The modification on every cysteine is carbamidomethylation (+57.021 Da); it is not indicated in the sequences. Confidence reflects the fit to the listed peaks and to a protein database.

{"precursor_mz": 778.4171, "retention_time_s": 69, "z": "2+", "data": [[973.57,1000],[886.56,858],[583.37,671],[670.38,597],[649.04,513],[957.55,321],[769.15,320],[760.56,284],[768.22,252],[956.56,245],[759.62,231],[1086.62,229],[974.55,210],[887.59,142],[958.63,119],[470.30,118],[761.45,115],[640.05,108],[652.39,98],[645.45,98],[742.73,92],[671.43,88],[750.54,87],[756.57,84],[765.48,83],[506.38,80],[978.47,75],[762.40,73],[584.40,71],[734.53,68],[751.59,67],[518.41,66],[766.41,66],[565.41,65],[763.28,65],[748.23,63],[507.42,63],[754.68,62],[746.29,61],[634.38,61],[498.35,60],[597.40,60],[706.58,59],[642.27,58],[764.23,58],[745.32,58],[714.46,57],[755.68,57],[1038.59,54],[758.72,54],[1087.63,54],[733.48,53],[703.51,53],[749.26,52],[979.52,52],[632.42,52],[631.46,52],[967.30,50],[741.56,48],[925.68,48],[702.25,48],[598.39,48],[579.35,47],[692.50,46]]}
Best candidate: SGDPLLSPSAIETLR
Match confidence: near certain, 99%
Lower-ranked matches: none found
Elemental formula: C67H114N18O24
Matched intensity: 60%
Backbone bonds with an ion: 6 of 14
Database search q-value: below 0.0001
What each peak is: [(470.30, "b5"), (518.41, "y4"), (565.41, "b6-H2O"), (583.37, "b6"), (584.40, "b6 isotope"), (631.46, "y5"), (640.05, "y12-H2O 2+"), (649.04, "y12 2+"), (652.39, "b7-H2O"), (670.38, "b7"), (671.43, "b7 isotope"), (769.15, "precursor-H2O 2+"), (886.56, "y8"), (887.59, "y8 isotope"), (956.56, "y9-NH3"), (973.57, "y9"), (974.55, "y9 isotope"), (1038.59, "b11"), (1086.62, "y10"), (1087.63, "y10 isotope")]

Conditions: Proteolysis: trypsin. Instrument = LTQ Orbitrap Velos. Low-resolution MS/MS; allow 0.5 m/z on fragment masses.